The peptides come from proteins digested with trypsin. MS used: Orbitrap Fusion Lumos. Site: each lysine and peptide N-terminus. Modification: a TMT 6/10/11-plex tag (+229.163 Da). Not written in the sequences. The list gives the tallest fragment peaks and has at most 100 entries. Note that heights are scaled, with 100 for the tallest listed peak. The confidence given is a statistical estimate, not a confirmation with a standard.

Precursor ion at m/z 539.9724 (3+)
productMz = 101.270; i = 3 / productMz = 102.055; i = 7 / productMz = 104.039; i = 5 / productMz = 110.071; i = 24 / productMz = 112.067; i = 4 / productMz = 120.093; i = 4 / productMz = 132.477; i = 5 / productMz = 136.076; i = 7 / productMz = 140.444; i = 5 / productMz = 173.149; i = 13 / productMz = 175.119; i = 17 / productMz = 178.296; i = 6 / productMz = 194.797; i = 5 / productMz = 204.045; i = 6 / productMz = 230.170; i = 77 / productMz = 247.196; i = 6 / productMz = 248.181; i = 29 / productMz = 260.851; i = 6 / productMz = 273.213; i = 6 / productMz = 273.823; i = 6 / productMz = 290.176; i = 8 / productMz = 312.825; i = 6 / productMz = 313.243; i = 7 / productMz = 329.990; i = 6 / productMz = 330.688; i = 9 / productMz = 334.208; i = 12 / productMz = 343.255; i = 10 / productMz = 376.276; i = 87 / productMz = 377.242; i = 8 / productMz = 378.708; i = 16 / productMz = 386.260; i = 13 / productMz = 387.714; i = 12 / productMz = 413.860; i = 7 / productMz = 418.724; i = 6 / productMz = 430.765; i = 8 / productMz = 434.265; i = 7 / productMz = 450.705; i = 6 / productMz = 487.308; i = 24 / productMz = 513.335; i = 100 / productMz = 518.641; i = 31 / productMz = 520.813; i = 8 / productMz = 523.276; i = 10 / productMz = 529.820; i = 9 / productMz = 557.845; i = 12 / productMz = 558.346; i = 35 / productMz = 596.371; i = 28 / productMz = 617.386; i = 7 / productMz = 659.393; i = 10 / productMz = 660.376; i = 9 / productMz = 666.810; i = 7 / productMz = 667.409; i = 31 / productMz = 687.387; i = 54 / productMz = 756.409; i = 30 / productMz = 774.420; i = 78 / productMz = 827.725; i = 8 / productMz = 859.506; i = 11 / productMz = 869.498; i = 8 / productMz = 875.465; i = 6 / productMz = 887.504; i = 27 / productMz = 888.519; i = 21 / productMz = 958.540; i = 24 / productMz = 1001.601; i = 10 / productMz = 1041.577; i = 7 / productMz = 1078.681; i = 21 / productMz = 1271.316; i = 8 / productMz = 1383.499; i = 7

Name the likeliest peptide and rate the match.
LGSAESLAM[+15.9949]HK
ID confidence: 99%

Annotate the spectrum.
y1 (376.276); y2 (513.335); y3 (660.376); y3++ (330.688); b1 (343.255); b3 (487.308); b4 (558.346); b5 (687.387); b6 (774.420); b7 (887.504); b8 (958.540); y3-CH4SO (596.371); y4-CH4SO (667.409); b6-H2O (756.409); b7-H2O (869.498); b9-CH4SO (1041.577); a5 (659.393); a7 (859.506); precursor-CH4SO+++ (518.641); imm E (102.055); imm H (110.071); tag ion (230.170)

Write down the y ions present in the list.
y1, y2 and y3.